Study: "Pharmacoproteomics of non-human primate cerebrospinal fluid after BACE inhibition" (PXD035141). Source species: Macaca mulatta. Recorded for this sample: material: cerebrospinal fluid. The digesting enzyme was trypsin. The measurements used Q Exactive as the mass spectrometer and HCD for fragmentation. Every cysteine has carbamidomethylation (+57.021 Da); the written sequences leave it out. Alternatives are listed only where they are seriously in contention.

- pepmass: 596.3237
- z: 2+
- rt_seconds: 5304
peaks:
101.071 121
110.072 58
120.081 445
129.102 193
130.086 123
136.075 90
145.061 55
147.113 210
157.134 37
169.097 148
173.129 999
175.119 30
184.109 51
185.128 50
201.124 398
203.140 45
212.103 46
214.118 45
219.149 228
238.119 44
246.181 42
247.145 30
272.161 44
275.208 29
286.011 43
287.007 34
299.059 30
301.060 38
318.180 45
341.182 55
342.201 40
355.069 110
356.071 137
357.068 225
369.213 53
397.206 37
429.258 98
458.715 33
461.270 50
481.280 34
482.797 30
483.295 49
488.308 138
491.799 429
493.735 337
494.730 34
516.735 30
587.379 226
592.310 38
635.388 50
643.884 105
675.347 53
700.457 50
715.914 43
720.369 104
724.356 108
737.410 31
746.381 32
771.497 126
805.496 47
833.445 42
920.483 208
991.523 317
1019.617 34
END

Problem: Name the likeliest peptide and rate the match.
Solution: SIASLQMNSLK - 99%

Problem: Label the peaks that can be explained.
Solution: 101.071 (imm Q) | 129.102 (y1-18) | 130.086 (y1-17) | 147.113 (y1) | 173.129 (a2) | 201.124 (b2) | 272.161 (b3) | 341.182 (b4-18) | 461.270 (y4) | 592.310 (y5) | 720.369 (y6) | 833.445 (y7) | 920.483 (y8) | 991.523 (y9)

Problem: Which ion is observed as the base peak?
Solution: mz=173.129; ion=a2; description=the first 2 residues (SI), charge 1+, minus CO

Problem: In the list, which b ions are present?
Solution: b2 and b3.